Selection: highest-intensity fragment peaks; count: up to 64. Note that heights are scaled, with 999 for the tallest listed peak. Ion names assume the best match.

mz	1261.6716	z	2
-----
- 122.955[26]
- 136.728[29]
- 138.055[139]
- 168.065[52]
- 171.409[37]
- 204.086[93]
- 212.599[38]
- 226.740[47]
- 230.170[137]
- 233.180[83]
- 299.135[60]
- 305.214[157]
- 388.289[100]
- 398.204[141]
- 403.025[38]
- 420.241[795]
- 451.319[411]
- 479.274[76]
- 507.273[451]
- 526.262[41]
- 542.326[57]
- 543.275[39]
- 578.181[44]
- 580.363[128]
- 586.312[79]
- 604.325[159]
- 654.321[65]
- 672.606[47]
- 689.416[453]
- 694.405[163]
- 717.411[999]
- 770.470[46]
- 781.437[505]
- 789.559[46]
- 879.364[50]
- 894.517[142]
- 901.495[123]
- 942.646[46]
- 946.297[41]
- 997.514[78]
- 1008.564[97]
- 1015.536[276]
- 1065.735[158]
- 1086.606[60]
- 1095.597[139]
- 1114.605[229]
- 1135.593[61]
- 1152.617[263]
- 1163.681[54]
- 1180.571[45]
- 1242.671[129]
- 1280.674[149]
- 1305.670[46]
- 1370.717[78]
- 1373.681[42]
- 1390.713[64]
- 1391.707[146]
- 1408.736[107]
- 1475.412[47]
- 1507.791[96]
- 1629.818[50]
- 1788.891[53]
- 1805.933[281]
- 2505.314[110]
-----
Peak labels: 717.411 = b4, 420.241 = b1, 781.437 = y4, 689.416 = a4, 507.273 = b2, 451.319 = y1, 1805.933 = y14, 1015.536 = b7, 1152.617 = y8, 1114.605 = b8, 694.405 = y3, 604.325 = b3, 305.214 = cleaved tag, 1280.674 = y9, 1391.707 = y10-NH3, 894.517 = y5, 398.204 = internal PSNV, 1095.597 = y7, 1242.671 = b9, 580.363 = y2, 901.495 = b6, 1408.736 = y10, 1008.564 = y6, 1507.791 = y11, 586.312 = b3-H2O, 1370.717 = b10, 479.274 = a2, 654.321 = internal PSNVQQ, 1390.713 = y10-H2O, 1135.593 = y8-NH3, 1086.606 = a8, 299.135 = internal PSN, 1788.891 = y14-NH3, 526.262 = internal PSNVQ
Assignment: (+304.21)-DSPLPSNVQQGSNISNEK(+304.21)
Probability correct: 99%
Calculated mass: 2521.3269 Da; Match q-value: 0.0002; Protein: TBC1 domain family member 8B (Tbc1d8b, A3KGB4); Location: 716-733; Species: Mus musculus; Observed mass: 2521.329 Da; Order not shown by the fragments: P5-S6

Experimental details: Sampled organism(s): Mus musculus. The sample: strain: C57BL/6J; genotype: wild type; mixed in run: ages 6, 15, 24 and 30 months. Enzyme: trypsin. These spectra were measured on Orbitrap Fusion Lumos.